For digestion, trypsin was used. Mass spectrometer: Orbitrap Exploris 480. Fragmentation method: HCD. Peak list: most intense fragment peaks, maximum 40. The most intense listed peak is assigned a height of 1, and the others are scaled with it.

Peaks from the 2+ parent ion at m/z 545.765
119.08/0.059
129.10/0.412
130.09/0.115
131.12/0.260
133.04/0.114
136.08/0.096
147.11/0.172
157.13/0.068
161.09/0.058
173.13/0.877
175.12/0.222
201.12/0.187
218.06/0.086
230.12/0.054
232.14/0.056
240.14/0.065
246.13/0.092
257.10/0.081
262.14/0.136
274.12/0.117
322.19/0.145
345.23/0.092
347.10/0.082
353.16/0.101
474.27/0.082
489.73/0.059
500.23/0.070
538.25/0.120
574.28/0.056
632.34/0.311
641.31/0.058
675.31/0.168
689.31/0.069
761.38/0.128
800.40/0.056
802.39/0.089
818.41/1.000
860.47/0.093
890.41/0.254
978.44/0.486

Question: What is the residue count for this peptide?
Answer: It has 9 residues.

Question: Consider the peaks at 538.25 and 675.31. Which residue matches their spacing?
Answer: Gap of 137.06 observed, consistent with residue mass 137.06 for histidine (H).

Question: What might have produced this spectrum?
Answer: SLSQHFEDK (99%)

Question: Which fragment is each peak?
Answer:
ion	m/z
a2	173.13
y1-H2O	129.10
y7	890.41
b2	201.12
y1	147.11
y5	675.31
y2	262.14
y4	538.25
y1-NH3	130.09
internal SQH	353.16
internal SQHF	500.23
Probably co-isolated: IC(+57.02)GESAEAVR (2+), giving y1 175.12, b2 274.12, y3 345.23, y6 632.34, y7 761.38, y8 818.41, y9 978.44